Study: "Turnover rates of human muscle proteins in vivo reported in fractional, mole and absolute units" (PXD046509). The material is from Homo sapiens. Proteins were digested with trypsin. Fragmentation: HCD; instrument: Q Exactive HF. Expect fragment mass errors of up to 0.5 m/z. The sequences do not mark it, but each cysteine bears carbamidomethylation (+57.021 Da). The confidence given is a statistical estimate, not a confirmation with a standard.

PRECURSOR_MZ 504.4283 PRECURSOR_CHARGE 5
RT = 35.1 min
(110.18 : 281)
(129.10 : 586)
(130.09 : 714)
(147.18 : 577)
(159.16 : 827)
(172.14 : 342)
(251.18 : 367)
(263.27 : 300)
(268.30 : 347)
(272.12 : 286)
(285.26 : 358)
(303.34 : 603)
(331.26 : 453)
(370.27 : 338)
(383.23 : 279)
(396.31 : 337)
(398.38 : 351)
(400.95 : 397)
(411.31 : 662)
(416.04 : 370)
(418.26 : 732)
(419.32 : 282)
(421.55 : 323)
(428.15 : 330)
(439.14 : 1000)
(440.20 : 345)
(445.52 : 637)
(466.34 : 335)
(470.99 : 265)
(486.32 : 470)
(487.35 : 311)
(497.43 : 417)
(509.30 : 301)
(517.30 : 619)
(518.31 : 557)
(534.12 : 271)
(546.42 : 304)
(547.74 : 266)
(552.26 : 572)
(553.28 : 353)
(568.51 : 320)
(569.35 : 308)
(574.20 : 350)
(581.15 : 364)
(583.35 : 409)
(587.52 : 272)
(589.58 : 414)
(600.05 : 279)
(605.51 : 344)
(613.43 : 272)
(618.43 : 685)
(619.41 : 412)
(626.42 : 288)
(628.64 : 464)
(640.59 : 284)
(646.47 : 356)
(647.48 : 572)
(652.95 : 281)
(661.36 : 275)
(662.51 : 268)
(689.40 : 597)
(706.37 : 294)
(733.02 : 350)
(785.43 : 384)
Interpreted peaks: 147.18 [y1] | 303.34 [y3] | 418.26 [y4] | 517.30 [y5] | 618.43 [y6] | 583.35 [y11(2+)] | 785.43 [y15(2+)] | 172.14 [b1] | 706.37 [b5] | 285.26 [y3-H2O or b4(2+)] | 110.18 [imm. H] | 159.16 [imm. W] | 419.32 [y4 iso1]
Top candidate: [Carbamyl]-QFHLHWGSSDDHGSEHTVDGVK, 0.80
Precursor neutral mass: 2517.105 Da